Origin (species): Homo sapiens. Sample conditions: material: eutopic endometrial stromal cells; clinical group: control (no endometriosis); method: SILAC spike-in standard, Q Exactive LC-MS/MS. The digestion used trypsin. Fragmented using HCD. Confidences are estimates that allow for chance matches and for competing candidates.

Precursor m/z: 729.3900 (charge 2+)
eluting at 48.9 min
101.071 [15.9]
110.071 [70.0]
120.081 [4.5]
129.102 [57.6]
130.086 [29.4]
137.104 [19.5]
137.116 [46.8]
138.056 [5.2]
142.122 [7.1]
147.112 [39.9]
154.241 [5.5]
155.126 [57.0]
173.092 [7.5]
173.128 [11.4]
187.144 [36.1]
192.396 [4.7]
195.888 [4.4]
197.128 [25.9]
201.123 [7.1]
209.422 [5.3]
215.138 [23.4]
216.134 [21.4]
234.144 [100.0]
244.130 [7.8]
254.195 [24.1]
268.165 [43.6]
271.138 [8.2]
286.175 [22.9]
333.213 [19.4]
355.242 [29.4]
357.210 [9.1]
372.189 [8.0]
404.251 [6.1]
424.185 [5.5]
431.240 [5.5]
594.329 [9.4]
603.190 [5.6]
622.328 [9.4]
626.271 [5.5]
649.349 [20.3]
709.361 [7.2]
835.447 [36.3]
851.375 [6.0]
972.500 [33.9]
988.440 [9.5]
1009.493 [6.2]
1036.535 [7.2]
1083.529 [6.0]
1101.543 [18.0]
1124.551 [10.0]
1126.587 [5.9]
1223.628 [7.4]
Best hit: ITAAQHSVTGSAVSK isolated at M+1
P(correct): 0.90
Next best: nothing close
Calculated mass: 1455.7682 Da
Bonds covered: 11 of 14
From protein: Phosphatidylinositol-binding clathrin assembly protein (PICALM, Q13492)
Location: 10-24
Taxon: Homo sapiens
Measured neutral mass: 1456.765 Da (M+1 peak)
Peak identities:
| m/z | ion |
|---|---|
| 101.07 | immonium Q |
| 110.07 | immonium H |
| 129.10 | y1-H2O+ |
| 130.09 | y1-NH3+ |
| 147.11 | y1+ |
| 173.09 | int. TA |
| 173.13 | int. VT-CO |
| 187.14 | a2+ |
| 197.13 | b2-H2O+ |
| 201.12 | int. VT |
| 215.14 | b2+ |
| 216.13 | y2-H2O+ |
| 234.14 | y2+ |
| 244.13 | int. TAA |
| 268.17 | b3-H2O+ |
| 271.14 | int. AAQ |
| 286.18 | b3+ |
| 333.21 | y3+ |
| 357.21 | b4+ |
| 372.19 | int. TAAQ |
| 404.25 | y4+ |
| 594.33 | a6+ |
| 622.33 | b6+ |
| 649.35 | y7+ |
| 709.36 | b7+ |
| 835.45 | y9+ |
| 972.50 | y10+ |
| 1083.53 | y11-NH3+ |
| 1124.55 | b12+ |
| 1223.63 | b13+ |